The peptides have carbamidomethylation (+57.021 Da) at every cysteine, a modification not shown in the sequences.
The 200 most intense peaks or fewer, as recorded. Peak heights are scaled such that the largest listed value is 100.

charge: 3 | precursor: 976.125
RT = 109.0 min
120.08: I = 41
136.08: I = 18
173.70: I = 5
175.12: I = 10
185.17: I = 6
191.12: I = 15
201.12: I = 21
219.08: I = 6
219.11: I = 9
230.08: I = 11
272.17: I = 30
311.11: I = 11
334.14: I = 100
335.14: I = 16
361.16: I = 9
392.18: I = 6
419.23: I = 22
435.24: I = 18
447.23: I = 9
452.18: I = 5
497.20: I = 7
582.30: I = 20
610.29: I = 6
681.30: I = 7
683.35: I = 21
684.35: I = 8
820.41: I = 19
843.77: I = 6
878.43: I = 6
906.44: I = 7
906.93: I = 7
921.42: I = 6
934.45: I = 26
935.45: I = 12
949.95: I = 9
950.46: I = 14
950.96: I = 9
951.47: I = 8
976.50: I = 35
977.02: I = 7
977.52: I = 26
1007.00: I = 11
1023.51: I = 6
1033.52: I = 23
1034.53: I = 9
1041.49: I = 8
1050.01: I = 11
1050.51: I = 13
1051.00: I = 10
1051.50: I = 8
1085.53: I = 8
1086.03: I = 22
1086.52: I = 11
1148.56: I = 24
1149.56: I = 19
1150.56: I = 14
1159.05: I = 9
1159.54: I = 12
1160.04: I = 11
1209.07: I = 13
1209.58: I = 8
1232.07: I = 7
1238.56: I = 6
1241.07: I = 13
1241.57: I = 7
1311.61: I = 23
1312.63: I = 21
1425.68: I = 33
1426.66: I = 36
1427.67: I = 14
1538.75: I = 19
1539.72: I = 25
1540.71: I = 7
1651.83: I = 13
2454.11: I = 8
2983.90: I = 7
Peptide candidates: {"FADIYM[Oxidation]ASLSCLLNYDVNHTFYPR": "almost certain, 99%"}
Mods: oxidation on M6 | Molecular formula: C133H192N32O39S2 | Calculated mass: 2925.3466 Da | Matched intensity: 65% | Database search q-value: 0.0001 | Observed mass: 2925.353 Da | Stretches of unproven order: F1-A2, S8-L9
Fragment annotation:
120.08 → F immonium
136.08 → Y immonium
175.12 → y1
191.12 → a2
201.12 → internal-SL
219.08 → internal-M[Oxidation]A
219.11 → b2
272.17 → y2
311.11 → internal-YM[Oxidation]
334.14 → b3
335.14 → b3 13C
361.16 → internal-LSC
392.18 → internal-DIY
419.23 → a4
435.24 → y3
447.23 → b4
582.30 → y4
610.29 → b5
683.35 → y5
820.41 → y6
906.44 → y14^2+
934.45 → y7
935.45 → y7 13C
949.95 → y15^2+
950.46 → y15^2+ 13C
950.96 → y15^2+ 13C2
1033.52 → y8
1034.53 → y8 13C
1041.49 → y17-NH3^2+
1050.01 → y17^2+
1050.51 → y17^2+ 13C
1051.00 → y17^2+ 13C2
1051.50 → y17^2+ 13C3
1085.53 → y18^2+
1148.56 → y9
1149.56 → y9 13C
1150.56 → y9 13C2
1159.05 → y19^2+
1232.07 → y20-NH3^2+
1311.61 → y10
1425.68 → y11
1538.75 → y12
1651.83 → y13

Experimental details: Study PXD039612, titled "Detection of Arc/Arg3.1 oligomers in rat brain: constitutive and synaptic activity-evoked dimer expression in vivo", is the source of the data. Sample from Rattus norvegicus. DSG-crosslinked tissue lysates immunoprecipitated (anti-Arc antibody or nanobody), SDS-PAGE, Coomassie-stained bands excised, in-gel trypsin digest; nanoLC C18 with Exploris 480, FAIMS (CV -45/-65 V), DDA. Enzymatic digestion was performed using trypsin. Acquired on Orbitrap Exploris 480 with HCD.